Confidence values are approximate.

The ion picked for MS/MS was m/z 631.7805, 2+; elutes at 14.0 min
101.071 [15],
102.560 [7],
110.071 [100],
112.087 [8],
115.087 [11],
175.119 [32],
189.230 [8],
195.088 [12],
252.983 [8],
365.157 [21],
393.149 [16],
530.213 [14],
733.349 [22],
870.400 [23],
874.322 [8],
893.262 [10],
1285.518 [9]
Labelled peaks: 110.071 is imm(H), 175.119 is y1, 870.400 is y7, 733.349 is y6, 365.157 is a4, 393.149 is b4, 101.071 is imm(Q), 530.213 is b5, 112.087 is imm(R-NH3)
ID: [Gln->pyro-Glu]-QGSHHEQSVDR
Match probability: 90%
Next best: none
PTMs: cyclisation to pyroglutamate on the N-terminus | Molecular formula: C50H75N19O20 | Mass error: +2.3 ppm | Bond coverage: 3 of 10 | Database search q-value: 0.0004

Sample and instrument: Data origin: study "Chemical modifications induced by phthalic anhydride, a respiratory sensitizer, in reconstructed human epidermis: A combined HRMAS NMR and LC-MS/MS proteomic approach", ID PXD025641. Sample species: Homo sapiens. Recorded for this sample: material: reconstructed human epidermis; treatment: phthalic anhydride (13C). Protease used: trypsin. The mass spectrometer used for acquisition was Q Exactive HF.